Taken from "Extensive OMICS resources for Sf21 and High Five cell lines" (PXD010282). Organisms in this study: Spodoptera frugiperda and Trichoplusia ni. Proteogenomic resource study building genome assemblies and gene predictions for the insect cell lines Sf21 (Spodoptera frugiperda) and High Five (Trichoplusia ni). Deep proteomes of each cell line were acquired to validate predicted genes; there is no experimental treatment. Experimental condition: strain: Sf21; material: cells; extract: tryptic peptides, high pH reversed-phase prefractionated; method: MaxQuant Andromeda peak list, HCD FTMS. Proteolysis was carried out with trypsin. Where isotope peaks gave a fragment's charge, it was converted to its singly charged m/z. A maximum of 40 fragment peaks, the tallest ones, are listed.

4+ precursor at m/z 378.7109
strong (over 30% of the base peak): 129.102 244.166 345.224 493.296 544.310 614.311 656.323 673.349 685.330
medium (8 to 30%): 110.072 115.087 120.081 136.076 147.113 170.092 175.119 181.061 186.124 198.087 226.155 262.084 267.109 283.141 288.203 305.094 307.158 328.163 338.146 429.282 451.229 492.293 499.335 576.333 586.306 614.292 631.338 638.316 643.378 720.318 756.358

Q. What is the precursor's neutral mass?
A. 1510.814 Da, i.e. (m/z − 1.00728) × 4.

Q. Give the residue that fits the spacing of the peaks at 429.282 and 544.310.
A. Gap of 115.028 observed, consistent with residue mass 115.027 for aspartate (D).

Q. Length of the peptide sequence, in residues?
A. The peptide is 14 residues long.

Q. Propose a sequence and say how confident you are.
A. AAEHLYAIVDGKPK (confidence 0.99)

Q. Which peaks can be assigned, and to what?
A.
| m/z | ion |
|---|---|
| 110.072 | imm(H) |
| 115.087 | a2+ |
| 129.102 | y1-H2O+ |
| 136.076 | imm(Y) |
| 147.113 | y1+ |
| 226.155 | y2-H2O+ |
| 244.166 | y2+ |
| 338.146 | internal-AEH |
| 429.282 | y4+ |
| 451.229 | internal-AEHL |
| 544.310 | y5+ |
| 643.378 | y6+ |
| 685.330 | b6+ |